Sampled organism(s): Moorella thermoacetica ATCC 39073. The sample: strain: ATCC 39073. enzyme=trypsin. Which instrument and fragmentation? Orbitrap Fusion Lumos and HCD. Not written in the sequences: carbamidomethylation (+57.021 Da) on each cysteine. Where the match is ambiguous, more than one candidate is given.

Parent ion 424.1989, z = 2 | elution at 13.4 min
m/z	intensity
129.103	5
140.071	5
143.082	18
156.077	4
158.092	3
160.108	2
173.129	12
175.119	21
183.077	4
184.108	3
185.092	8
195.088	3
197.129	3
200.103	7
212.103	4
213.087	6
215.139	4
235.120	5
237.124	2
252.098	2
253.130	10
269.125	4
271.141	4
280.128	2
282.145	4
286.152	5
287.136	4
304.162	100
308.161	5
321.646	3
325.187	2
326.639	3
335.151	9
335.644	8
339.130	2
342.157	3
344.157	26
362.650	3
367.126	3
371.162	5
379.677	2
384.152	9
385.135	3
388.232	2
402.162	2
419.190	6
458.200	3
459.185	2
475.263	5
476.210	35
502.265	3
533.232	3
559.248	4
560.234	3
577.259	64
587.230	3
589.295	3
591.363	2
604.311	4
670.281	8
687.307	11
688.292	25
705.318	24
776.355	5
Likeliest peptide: AAQTGDER
Reliability: 99%
Modifications: none; Elemental formula: C32H54N12O15; Intensity explained: 69%; Peptide ends: one end was not made by the enzyme
Ions assigned:
| m/z | ion |
|---|---|
| 304.162 | y2 |
| 577.259 | y5 |
| 476.210 | y4 |
| 344.157 | y6-H2O²⁺ |
| 688.292 | y6-NH3 |
| 705.318 | y6 |
| 175.119 | y1 |
| 143.082 | b2 |
| 687.307 | y6-H2O |
| 253.130 | b3-H2O |
| 200.103 | int(AQ) |
| 419.190 | y3 |
| 286.152 | y2-H2O |
| 776.355 | y7 |
| 559.248 | y5-H2O |
| 287.136 | y2-NH3 |
| 271.141 | b3 |
| 458.200 | y4-H2O |
| 560.234 | y5-NH3 |
| 158.092 | y1-NH3 |
| 402.162 | y3-NH3 |
| 280.128 | y5-H2O²⁺ |
| 379.677 | y7-H2O²⁺ |
| 459.185 | y4-NH3 |